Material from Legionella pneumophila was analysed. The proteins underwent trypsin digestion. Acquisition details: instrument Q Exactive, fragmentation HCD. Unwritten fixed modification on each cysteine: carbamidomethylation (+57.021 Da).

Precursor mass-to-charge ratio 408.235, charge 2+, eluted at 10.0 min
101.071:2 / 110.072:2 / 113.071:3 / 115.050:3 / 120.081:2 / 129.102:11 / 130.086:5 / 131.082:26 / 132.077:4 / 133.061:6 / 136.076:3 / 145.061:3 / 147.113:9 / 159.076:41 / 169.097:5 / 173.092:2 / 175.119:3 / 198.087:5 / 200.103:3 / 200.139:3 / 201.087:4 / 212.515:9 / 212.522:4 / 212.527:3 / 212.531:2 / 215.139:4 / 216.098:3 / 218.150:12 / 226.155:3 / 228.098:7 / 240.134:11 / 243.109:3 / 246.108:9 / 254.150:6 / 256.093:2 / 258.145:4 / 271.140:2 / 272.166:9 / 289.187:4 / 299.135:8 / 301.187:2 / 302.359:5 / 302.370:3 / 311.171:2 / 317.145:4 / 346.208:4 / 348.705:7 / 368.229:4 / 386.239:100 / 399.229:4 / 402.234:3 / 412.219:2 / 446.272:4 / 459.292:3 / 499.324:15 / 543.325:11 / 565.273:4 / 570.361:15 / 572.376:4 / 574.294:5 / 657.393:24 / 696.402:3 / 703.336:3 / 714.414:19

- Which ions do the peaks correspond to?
  y1 +K (147.113); y2 +A (218.150); y3 +A (289.187); y4 +P (386.239); y5 +I (499.324); y6 +A (570.361); y7 +S (657.393); y8 +G (714.414); b2 +TG (159.076); b3 +S (246.108); b4 +A (317.145); y1-H2O (129.102); y1-NH3 (130.086); y2-H2O (200.139); y4-H2O (368.229); y8-H2O (696.402); y8-H2O 2+ (348.705); b3-H2O (228.098); b4-H2O (299.135); b5-H2O (412.219); a2 (131.082); p-H2O 2+ (399.229); internal-GS (145.061); internal-PA (169.097); internal-GSA-H2O (198.087); internal-GSA (216.098); internal-PAA (240.134)

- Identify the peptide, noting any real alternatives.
  TGSAIPAAK [99%]

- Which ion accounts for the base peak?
  m/z 386.239 is y4: the last 4 residues (PAAK), charge 1+.

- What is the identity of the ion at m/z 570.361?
  mz=570.361; ion=y6; description=the last 6 residues (AIPAAK), charge 1+

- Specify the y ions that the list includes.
  y1, y2, y3, y4, y5, y6, y7 and y8.

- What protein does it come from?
  enoyl-CoA hydratase (JBJ86_02880, A0AAN5PHH2), residues 171 to 179; it is shared, with other genes numbering 2.